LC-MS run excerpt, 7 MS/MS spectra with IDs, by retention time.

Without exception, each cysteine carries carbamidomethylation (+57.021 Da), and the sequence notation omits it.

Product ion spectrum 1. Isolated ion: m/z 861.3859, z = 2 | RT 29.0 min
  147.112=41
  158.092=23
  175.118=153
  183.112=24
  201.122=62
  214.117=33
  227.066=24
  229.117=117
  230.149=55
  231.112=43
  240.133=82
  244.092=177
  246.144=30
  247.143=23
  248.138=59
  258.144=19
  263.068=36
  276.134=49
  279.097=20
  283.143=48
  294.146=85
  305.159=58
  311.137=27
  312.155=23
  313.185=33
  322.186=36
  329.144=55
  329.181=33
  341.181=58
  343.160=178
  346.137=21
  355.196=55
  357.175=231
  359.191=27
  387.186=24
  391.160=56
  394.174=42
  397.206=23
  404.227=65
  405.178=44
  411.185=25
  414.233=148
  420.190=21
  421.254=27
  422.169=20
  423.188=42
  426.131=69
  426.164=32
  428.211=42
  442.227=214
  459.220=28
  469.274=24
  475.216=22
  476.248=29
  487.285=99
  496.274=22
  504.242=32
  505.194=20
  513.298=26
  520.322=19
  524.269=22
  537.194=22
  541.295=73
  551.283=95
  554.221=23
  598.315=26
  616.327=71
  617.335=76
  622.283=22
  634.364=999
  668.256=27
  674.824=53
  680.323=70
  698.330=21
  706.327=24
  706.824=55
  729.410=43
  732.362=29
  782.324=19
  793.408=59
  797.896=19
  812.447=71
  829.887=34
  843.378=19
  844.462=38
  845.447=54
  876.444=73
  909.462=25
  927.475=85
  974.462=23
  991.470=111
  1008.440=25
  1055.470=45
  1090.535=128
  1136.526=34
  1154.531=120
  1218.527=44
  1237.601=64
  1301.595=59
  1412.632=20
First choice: IDQFYDM[Oxidation]IEKEM[Oxidation]K
Estimated confidence: secure
Molecular formula: C75H116N16O26S2
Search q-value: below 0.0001
Measured neutral mass: 1720.757 Da
Residues whose order the peaks leave open: I1-D2
Fragment annotation: 147.112 y1; 201.122 a2; 229.117 b2; 230.149 y2-CH4SO; 276.134 y2-H2O; 294.146 y2; 329.181 a3; 357.175 b3; 359.191 y3-CH4SO; 397.206 y6^2+; 405.178 y3-H2O; 423.188 y3; 476.248 a4; 487.285 y4-CH4SO; 504.242 b4; 551.283 y4; 616.327 y5-CH4SO; 680.323 y5; 729.410 y6-CH4SO; 782.324 b6; 793.408 y6; 876.444 y7-CH4SO; 991.470 y8-CH4SO; 1055.470 y8; 1154.531 y9-CH4SO; 1218.527 y9; 1301.595 y10-CH4SO

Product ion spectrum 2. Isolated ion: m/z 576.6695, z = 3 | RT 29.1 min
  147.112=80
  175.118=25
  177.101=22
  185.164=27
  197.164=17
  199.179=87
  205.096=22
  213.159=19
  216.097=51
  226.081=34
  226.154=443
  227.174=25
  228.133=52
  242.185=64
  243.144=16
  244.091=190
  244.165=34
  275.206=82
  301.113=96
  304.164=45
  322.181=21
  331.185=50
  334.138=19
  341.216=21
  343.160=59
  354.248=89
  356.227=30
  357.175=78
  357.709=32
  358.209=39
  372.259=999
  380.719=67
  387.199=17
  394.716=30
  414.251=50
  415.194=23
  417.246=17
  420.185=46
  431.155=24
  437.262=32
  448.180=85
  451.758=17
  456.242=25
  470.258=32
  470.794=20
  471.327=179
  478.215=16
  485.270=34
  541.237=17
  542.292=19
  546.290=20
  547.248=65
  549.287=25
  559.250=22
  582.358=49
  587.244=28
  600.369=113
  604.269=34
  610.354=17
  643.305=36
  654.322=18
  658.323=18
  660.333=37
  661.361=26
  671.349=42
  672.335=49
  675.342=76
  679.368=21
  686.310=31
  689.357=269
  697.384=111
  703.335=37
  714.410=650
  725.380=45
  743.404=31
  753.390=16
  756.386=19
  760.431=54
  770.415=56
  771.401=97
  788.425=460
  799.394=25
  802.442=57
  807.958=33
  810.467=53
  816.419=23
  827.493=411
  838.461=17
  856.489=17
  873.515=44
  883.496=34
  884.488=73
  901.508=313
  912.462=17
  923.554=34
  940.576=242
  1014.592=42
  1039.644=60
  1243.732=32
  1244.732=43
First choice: LKNEGFVLINEVPKK
Estimated confidence: secure
Molecular formula: C80H134N20O22
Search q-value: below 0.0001
Measured neutral mass: 1726.987 Da
Residues whose order the peaks leave open: none
Fragment annotation: 147.112 y1; 177.101 int. GF-CO; 185.164 int. VL-CO; 199.179 int. LI-CO; 205.096 int. GF; 213.159 int. VL; 216.097 int. NE-CO; 226.081 int. NE-H2O; 226.154 int. PK; 227.174 int. LI; 228.133 int. IN; 242.185 b2; 243.144 int. KN; 244.091 int. NE; 275.206 y2; 301.113 int. NEG; 304.164 int. GFV; 334.138 int. EGF; 341.216 int. LIN; 343.160 int. NEV; 354.248 y3-H2O; 356.227 b3; 357.175 int. INE; 357.709 y6^2+; 372.259 y3; 394.716 b7^2+; 414.251 y7^2+; 417.246 int. GFVL; 448.180 int. NEGF; 456.242 int. INEV; 470.258 int. LINE; 470.794 y8^2+; 471.327 y4; 485.270 b4; 542.292 b5; 582.358 y5-H2O; 600.369 y5; 661.361 a6; 671.349 b6-H2O; 672.335 b6-NH3; 689.357 b6; 697.384 y6-NH3; 714.410 y6; 760.431 a7; 770.415 b7-H2O; 771.401 b7-NH3; 788.425 b7; 807.958 y14^2+; 810.467 y7-NH3; 827.493 y7; 873.515 a8; 883.496 b8-H2O; 884.488 b8-NH3; 901.508 b8; 923.554 y8-NH3; 940.576 y8; 1014.592 b9; 1039.644 y9; 1243.732 y11; 1244.732 y11 isotope

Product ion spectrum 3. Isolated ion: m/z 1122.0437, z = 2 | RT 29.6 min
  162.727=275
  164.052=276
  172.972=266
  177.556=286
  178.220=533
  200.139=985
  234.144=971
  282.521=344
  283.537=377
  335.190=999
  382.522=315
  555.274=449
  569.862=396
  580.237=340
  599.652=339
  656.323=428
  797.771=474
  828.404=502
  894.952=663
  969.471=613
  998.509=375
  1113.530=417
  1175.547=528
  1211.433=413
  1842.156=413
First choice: NINDGEAVRVPYSTATGYTSK
Estimated confidence: probable
Molecular formula: C96H151N27O35
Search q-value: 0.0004
Measured neutral mass: 2242.073 Da
Residues whose order the peaks leave open: N1-R9, P11-S13, T14-A15, G17-Y18, S20-K21
Fragment annotation: 200.139 a2; 234.144 y2; 335.190 y3; 555.274 y5; 656.323 y6; 828.404 y8; 969.471 b9; 1113.530 precursor-NH3^2+; 1175.547 y11

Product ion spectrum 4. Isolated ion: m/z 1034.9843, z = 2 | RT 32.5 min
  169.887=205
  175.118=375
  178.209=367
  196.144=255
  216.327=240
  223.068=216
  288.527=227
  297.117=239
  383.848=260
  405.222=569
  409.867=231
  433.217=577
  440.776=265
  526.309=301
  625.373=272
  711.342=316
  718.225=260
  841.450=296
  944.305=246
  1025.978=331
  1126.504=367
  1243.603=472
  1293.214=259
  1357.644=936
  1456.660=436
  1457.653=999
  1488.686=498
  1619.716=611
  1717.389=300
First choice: QLAHMMNCLESEVHTLR
Estimated confidence: secure
Molecular formula: C85H141N27O27S3
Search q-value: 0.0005
Measured neutral mass: 2067.954 Da
Residues whose order the peaks leave open: Q1-H4, C8-E10, S11-E12, H14-L16
Fragment annotation: 175.118 y1; 433.217 b4-NH3; 526.309 y4; 625.373 y5; 841.450 y7; 1025.978 precursor-H2O^2+; 1243.603 y10; 1357.644 y11; 1488.686 y12; 1619.716 y13

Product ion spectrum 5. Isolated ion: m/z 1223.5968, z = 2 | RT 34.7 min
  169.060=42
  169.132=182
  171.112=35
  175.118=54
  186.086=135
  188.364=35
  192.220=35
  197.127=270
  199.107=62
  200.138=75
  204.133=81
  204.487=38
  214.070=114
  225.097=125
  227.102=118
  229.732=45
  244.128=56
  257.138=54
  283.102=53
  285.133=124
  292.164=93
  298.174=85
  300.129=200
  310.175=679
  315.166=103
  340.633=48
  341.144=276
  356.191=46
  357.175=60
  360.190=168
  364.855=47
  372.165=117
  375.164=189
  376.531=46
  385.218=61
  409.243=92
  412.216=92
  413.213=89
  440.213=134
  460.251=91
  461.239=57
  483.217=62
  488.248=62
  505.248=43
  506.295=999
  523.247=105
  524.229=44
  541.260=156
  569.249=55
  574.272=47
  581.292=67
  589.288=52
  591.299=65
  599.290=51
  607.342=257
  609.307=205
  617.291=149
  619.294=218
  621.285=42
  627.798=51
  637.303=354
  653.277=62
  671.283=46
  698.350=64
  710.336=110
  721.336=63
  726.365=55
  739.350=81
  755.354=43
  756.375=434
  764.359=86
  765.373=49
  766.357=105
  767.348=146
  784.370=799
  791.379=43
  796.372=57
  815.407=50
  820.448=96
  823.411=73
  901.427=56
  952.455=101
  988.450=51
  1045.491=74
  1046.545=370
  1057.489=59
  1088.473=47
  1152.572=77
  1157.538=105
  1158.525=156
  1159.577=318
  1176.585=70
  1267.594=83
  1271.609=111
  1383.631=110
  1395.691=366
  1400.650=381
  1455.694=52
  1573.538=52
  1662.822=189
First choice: GQNISHFPYNIEPENVTPVYK
Estimated confidence: secure
Molecular formula: C112H164N28O34
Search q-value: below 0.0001
Measured neutral mass: 2445.179 Da
Residues whose order the peaks leave open: G1-Q2, S5-H6, P8-N10, P13-E14, N15-V16, Y20-K21
Fragment annotation: 169.060 b2-NH3; 169.132 int. PV-CO; 171.112 int. TP-CO; 186.086 b2; 197.127 int. PV; 199.107 int. TP; 225.097 int. SH; 227.102 int. EP; 257.138 int. HF-CO; 283.102 b3-NH3; 285.133 int. HF; 292.164 y2-H2O; 298.174 int. VTP; 300.129 b3; 310.175 y2; 315.166 int. NIS; 341.144 int. PEN; 356.191 int. QNI; 357.175 int. NIE; 360.190 int. PVY; 372.165 int. SHF; 375.164 int. PYN; 385.218 a4; 409.243 y3; 412.216 int. NVTP; 413.213 b4; 440.213 int. PENV; 461.239 int. TPVY; 483.217 b5-NH3; 488.248 int. PYNI; 506.295 y4; 541.260 int. PENVT; 607.342 y5; 609.307 a6; 617.291 int. PYNIE; 619.294 b6-H2O; 627.798 b11-NH3^2+; 637.303 b6; 756.375 a7; 766.357 b7-H2O; 767.348 b7-NH3; 784.370 b7; 820.448 y7; 823.411 y14-NH3^2+; 1046.545 y9; 1158.525 b10; 1271.609 b11; 1383.631 b12-NH3; 1400.650 b12; 1662.822 y14

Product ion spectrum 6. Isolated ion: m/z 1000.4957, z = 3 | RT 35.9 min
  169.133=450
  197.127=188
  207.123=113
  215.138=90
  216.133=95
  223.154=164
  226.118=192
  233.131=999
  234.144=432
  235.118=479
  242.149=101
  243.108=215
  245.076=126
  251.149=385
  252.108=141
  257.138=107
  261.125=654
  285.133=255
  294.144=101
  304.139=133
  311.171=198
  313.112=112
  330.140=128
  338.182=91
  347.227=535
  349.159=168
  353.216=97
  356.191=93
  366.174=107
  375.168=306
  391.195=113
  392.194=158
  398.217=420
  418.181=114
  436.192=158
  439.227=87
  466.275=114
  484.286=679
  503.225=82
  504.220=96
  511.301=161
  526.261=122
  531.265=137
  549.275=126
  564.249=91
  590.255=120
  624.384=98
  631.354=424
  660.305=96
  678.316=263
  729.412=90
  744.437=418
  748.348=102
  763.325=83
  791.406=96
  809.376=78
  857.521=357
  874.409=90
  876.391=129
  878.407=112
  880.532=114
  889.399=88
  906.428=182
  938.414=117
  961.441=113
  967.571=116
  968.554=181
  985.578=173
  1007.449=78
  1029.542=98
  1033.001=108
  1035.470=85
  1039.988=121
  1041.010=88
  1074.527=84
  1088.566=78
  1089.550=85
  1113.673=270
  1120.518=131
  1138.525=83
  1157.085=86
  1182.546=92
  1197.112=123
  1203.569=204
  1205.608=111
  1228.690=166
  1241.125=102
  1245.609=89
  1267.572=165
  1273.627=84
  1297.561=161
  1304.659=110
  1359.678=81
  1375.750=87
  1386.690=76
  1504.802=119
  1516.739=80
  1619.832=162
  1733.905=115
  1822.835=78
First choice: M[Oxidation]LNQSPHNSIEIDEFDKQILFHLSK
Estimated confidence: secure
Molecular formula: C133H207N35O42S
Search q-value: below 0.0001
Measured neutral mass: 2998.465 Da
Residues whose order the peaks leave open: M1-L2, S9-I10, E14-F15, S24-K25
Fragment annotation: 197.127 b2-CH4SO; 207.123 int. PH-CO; 216.133 y2-H2O; 223.154 int. HL-CO; 233.131 a2; 234.144 y2; 235.118 int. PH; 242.149 int. QI; 243.108 int. NQ; 245.076 int. DE; 251.149 int. HL; 252.108 int. HN; 257.138 int. FH-CO; 261.125 b2; 285.133 int. FH; 311.171 b3-CH4SO; 330.140 int. NQS; 338.182 int. HLS; 347.227 y3; 349.159 int. PHN; 356.191 int. LNQ; 375.168 b3; 391.195 int. FDK; 398.217 int. LFH; 436.192 int. SPHN; 439.227 b4-CH4SO; 466.275 y4-H2O; 484.286 y4; 503.225 b4; 504.220 b9-H2O^2+; 511.301 int. ILFH; 526.261 b5-CH4SO; 549.275 int. PHNSI; 590.255 b5; 631.354 y5; 678.316 int. PHNSIE; 744.437 y6; 748.348 b13^2+; 857.521 y7; 874.409 b8-CH4SO; 938.414 b8; 961.441 b9-CH4SO; 967.571 y8-H2O; 968.554 y8-NH3; 985.578 y8; 1074.527 b10-CH4SO; 1088.566 y18^2+; 1113.673 y9; 1120.518 b10-H2O; 1138.525 b10; 1157.085 y19^2+; 1197.112 y20-NH3^2+; 1203.569 b11-CH4SO; 1205.608 y20^2+; 1228.690 y10; 1267.572 b11; 1304.659 y22-NH3^2+; 1504.802 y12; 1619.832 y13

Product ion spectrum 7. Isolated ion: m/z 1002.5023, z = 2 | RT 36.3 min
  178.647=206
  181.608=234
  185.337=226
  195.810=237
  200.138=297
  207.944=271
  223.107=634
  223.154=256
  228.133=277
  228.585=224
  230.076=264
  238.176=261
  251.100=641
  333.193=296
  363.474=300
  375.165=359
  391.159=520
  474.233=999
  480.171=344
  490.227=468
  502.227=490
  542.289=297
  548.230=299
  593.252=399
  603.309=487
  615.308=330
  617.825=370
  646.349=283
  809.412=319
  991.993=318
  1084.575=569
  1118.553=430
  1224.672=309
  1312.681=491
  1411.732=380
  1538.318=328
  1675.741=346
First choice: SYDNIVIDFKYSLNNAK
Estimated confidence: probable
Molecular formula: C91H138N22O29
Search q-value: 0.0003
Measured neutral mass: 2002.990 Da
Residues whose order the peaks leave open: S1-Y2, D3-N4, I7-D8, F9-K10, S12-K17
Fragment annotation: 200.138 y2-H2O; 223.107 a2; 251.100 b2; 480.171 b4; 542.289 y5-NH3; 593.252 b5; 646.349 y6; 809.412 y7; 1084.575 y9; 1312.681 y11; 1411.732 y12

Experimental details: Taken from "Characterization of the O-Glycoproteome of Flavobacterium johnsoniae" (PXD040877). Origin (species): Flavobacterium johnsoniae UW101. Recorded for this sample: strain: UW101; material: soluble fraction; extract: SDS-PAGE gel bands, trypsin digest. The peptides come from proteins digested with trypsin. Tandem mass spectra were obtained on Orbitrap Fusion Lumos.